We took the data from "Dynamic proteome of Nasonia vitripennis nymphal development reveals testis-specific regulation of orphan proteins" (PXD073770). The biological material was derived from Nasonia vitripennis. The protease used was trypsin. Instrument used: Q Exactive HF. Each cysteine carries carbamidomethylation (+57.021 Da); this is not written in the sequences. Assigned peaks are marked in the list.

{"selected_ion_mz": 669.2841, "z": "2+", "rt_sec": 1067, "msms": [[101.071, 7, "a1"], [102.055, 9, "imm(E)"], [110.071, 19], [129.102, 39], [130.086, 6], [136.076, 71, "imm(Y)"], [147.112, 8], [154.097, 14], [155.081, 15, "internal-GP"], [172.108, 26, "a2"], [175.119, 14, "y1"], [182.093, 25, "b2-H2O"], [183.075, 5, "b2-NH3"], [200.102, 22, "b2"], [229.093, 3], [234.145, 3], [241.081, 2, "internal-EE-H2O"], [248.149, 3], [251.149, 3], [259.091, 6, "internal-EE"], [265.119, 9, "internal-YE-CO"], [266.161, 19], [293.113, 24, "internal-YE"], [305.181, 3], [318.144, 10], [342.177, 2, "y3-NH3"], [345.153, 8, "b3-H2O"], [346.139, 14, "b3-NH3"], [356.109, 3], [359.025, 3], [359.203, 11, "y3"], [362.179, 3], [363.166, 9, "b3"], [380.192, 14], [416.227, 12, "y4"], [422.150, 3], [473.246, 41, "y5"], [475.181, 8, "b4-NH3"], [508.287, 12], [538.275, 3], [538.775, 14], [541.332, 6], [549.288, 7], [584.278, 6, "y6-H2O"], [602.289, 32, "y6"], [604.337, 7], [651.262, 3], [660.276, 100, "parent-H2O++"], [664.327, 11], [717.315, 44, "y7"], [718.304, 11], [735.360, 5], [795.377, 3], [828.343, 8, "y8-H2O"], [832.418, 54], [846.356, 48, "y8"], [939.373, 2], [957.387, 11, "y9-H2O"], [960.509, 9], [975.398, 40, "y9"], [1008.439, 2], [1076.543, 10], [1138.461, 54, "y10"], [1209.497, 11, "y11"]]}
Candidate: QAYEEDEGGPSR
P(correct): 0.99
Modifications: none | Formula: C54H80N16O24 | Matched intensity: 69% | Backbone bonds with an ion: 10 of 11 | Order taken from the database: P10-S11